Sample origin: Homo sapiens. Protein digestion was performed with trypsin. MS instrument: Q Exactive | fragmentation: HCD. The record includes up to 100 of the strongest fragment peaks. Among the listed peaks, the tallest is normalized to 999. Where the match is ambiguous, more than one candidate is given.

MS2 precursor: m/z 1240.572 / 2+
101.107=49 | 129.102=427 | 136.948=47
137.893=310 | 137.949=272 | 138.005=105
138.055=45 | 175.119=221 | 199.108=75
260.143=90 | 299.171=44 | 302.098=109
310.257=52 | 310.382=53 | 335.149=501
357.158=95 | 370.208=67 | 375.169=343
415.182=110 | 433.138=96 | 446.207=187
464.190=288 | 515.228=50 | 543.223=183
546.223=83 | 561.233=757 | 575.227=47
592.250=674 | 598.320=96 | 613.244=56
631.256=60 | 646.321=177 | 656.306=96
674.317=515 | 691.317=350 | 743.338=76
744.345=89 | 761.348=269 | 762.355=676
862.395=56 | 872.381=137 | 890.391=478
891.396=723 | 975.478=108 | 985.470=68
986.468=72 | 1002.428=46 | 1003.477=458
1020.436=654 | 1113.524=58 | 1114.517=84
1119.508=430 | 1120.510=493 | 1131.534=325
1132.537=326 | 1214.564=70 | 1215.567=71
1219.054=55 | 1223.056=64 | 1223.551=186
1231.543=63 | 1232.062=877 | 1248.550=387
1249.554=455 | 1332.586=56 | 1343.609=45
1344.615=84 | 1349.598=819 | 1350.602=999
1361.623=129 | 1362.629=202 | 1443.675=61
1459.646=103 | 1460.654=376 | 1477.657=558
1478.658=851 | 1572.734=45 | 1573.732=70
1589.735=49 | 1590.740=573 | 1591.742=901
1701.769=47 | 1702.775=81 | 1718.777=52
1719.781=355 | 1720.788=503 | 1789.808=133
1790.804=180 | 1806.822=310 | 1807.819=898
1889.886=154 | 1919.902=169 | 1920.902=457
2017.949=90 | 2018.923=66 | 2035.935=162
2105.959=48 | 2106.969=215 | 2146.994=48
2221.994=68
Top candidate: KMDADLSQ(+0.98)LQTEVEEAVQEC(+57.02)R, firm, 99%
Molecular formula: C100H166N28O41S2
Monoisotopic mass: 2479.1207 Da
Matched intensity: 79%
Bond coverage: 19 of 20
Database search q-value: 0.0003
From protein: Myosin-7 (MYH7, P12883)
Residues: 1729-1749
Organism: Homo sapiens
Assignments:
a1: 101.11
y1: 175.12
b2: 260.14
internal AVQ: 299.17
internal DAD: 302.10
y2: 335.15
b3-H2O: 357.16
b3: 375.17
internal DADL: 415.18
internal MDAD: 433.14
b4: 446.21
y3: 464.19
b5-H2O: 543.22
b5: 561.23
y4-NH3: 575.23
y4: 592.25
a6: 646.32
b6-H2O: 656.31
b6: 674.32
y5: 691.32
b7-H2O: 743.34
y6-H2O: 744.35
b7: 761.35
y6: 762.36
a8: 862.40
b8-H2O: 872.38
b8: 890.39
y7: 891.40
a9: 975.48
b9-H2O: 985.47
b9-H2O iso1: 986.47
y8-H2O: 1002.43
b9: 1003.48
y8: 1020.44
b10-H2O: 1113.52
b10-NH3: 1114.52
y9: 1119.51
y9 iso1: 1120.51
b10: 1131.53
b10 iso1: 1132.54
b11-H2O: 1214.56
b11-H2O iso1: 1215.57
prec-NH3(2+): 1232.06
y10: 1248.55
y10 iso1: 1249.55
b12-H2O: 1343.61
y11: 1349.60
y11 iso1: 1350.60
b12: 1361.62
b12 iso1: 1362.63
b13-NH3: 1443.68
y12-H2O: 1459.65
y12: 1477.66
y12 iso1: 1478.66
b14: 1589.74
y13: 1590.74
y13 iso1: 1591.74
b15: 1718.78
y14: 1719.78
y14 iso1: 1720.79
b16: 1789.81
b16 iso1: 1790.80
y15: 1806.82
y16: 1919.90
y18: 2105.96